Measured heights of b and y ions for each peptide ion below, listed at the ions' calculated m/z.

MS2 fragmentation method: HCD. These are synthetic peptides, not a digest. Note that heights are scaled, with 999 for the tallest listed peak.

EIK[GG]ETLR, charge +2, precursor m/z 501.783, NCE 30
175.119 270 y(1)
243.134 50 b(2)
288.203 160 y(2)
380.719 450 y(5)^2+
389.251 480 y(3)
437.261 130 y(6)^2+
485.272 90 b(3)
518.293 999 y(4)
760.431 729 y(5)
873.515 10 y(6)

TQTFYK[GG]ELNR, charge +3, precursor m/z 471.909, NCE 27
175.119 110 y(1)
201.627 10 y(3)^2+
230.114 500 b(2)
289.162 280 y(2)
331.161 90 b(3)
387.217 210 y(5)^2+
402.246 529 y(3)
442.219 20 b(6)^2+
468.749 410 y(6)^2+
478.230 70 b(4)
531.289 999 y(4)
542.283 170 y(7)^2+
592.807 320 y(8)^2+
656.836 10 y(9)^2+
773.426 310 y(5)
936.490 310 y(6)
1083.558 20 y(7)

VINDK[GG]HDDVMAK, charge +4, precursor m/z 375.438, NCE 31
147.113 999 y(1)
213.160 250 b(2)
218.150 859 y(2)
349.190 569 y(3)
391.517 70 y(9)^3+
408.189 210 y(7)^2+
529.258 260 y(8)^2+
563.286 220 y(5)
586.772 529 y(9)^2+
643.793 280 y(10)^2+
678.313 330 y(6)
815.372 509 y(7)

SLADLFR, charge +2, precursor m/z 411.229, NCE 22
175.119 10 y(1)
201.123 330 b(2)
272.160 40 b(3)
322.187 30 y(2)
367.713 30 y(6)^2+
387.187 10 b(4)
435.271 90 y(3)
550.298 180 y(4)
621.336 999 y(5)
734.420 10 y(6)

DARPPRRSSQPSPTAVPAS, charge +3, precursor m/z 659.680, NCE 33
106.050 30 y(1)
177.087 20 y(2)
274.140 999 y(3)
343.172 50 b(3)
373.208 40 y(4)
440.225 10 b(4)
512.276 100 b(9)^2+
576.305 20 b(10)^2+
668.347 10 b(12)^2+
767.398 30 b(14)^2+
802.916 619 b(15)^2+
817.934 40 y(16)^2+
852.450 999 b(16)^2+
936.512 20 b(8)

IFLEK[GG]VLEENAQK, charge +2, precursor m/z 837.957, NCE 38
147.113 130 y(1)
261.160 999 b(2)
275.171 140 y(2)
346.208 190 y(3)
374.244 110 b(3)
460.251 270 y(4)
503.286 40 b(4)
586.817 20 y(9)^2+
589.294 290 y(5)
718.337 390 y(6)
745.424 40 b(5)
831.421 619 y(7)
844.493 40 b(6)
930.489 450 y(8)
1172.627 190 y(9)
1301.670 120 y(10)
1414.754 60 y(11)

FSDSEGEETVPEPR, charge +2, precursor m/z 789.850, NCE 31
175.119 40 y(1)
235.108 120 b(2)
272.172 549 y(2)
350.135 90 b(3)
401.214 30 y(3)
437.167 60 b(4)
498.267 999 y(4)
566.209 40 b(5)
597.336 210 y(5)
623.231 20 b(6)
698.383 280 y(6)
752.273 30 b(7)
827.426 320 y(7)
881.316 20 b(8)
956.468 140 y(8)
1013.490 689 y(9)
1081.432 10 b(10)
1142.532 170 y(10)
1229.564 170 y(11)
1344.591 140 y(12)
1431.623 70 y(13)

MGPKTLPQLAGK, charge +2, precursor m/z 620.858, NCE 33
147.113 300 y(1)
189.069 90 b(2)
204.134 999 y(2)
275.171 739 y(3)
286.122 100 b(3)
363.204 100 b(7)^2+
388.255 300 y(4)
414.217 110 b(4)
427.234 340 b(8)^2+
478.300 100 y(9)^2+
483.776 140 b(9)^2+
515.265 130 b(5)
516.314 30 y(5)
519.294 30 b(10)^2+
526.827 619 y(10)^2+
555.338 609 y(11)^2+
613.367 959 y(6)
628.349 500 b(6)
725.401 40 b(7)
726.451 270 y(7)
827.499 509 y(8)
853.460 410 b(8)
955.594 120 y(9)
966.544 160 b(9)
1037.581 170 b(10)
1052.646 40 y(10)
1094.603 60 b(11)
1109.668 60 y(11)

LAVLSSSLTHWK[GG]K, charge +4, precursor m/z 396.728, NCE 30
147.113 320 y(1)
185.128 999 b(2)
284.197 999 b(3)
356.698 450 y(4)^2+
389.251 340 y(2)
397.281 130 b(4)
407.222 689 y(5)^2+
463.764 280 y(6)^2+
507.280 719 y(7)^2+
550.796 400 y(8)^2+
575.330 729 y(3)
594.312 220 y(9)^2+
650.854 100 y(10)^2+
712.389 440 y(4)
813.437 410 y(5)
926.521 70 y(6)
1013.553 100 y(7)

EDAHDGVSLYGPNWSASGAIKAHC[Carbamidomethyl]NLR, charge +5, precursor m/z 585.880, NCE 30
175.119 170 y(1)
288.203 20 y(2)
350.171 30 y(5)^2+
380.542 30 y(10)^3+
385.690 40 y(6)^2+
406.164 30 b(8)^2+
409.552 100 y(11)^3+
433.231 40 y(12)^3+
449.737 160 y(7)^2+
453.173 40 b(4)
506.279 190 y(8)^2+
524.268 30 y(14)^3+
541.798 90 y(9)^2+
562.277 190 y(4)
570.309 390 y(10)^2+
594.634 410 y(16)^3+
613.641 250 y(17)^3+
613.825 809 y(11)^2+
625.221 90 b(6)
649.343 709 y(12)^2+
667.995 100 y(18)^3+
678.297 90 b(13)^2+
692.859 999 y(13)^2+
699.336 270 y(5)
724.290 260 b(7)
770.373 430 y(6)
785.899 480 y(14)^2+
811.322 340 b(8)
842.920 270 y(15)^2+
891.447 80 y(16)^2+
898.468 220 y(7)
919.958 120 y(17)^2+
924.406 210 b(9)
1011.552 40 y(8)
1087.469 40 b(10)
1144.491 40 b(11)

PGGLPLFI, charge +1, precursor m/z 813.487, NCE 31
155.081 30 b(2)
212.103 400 b(3)
279.170 569 y(2)
325.187 589 b(4)
392.254 50 y(3)
422.240 290 b(5)
489.307 999 y(4)
535.324 300 b(6)
602.391 30 y(5)
682.392 250 b(7)

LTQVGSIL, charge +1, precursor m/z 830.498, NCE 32
215.139 166 b(2)
245.186 117 y(2)
343.198 999 b(3)
442.266 366 b(4)
488.308 150 y(5)
499.287 133 b(5)
586.320 183 b(6)
616.366 50 y(6)
699.404 100 b(7)

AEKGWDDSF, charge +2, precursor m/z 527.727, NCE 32
166.086 999 y(1)
201.087 200 b(2)
253.118 380 y(2)
329.182 70 b(3)
344.158 50 b(6)^2+
386.203 130 b(4)
572.283 140 b(5)
687.310 230 b(6)
802.337 240 b(7)
854.368 280 y(7)
889.369 200 b(8)

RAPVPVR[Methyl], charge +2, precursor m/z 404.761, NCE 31
189.135 999 y(1)
228.146 120 b(2)
261.163 80 b(5)^2+
291.192 60 y(5)^2+
385.256 230 y(3)
424.267 430 b(4)
484.324 40 y(4)
521.319 30 b(5)
581.377 619 y(5)
620.388 270 b(6)
652.414 280 y(6)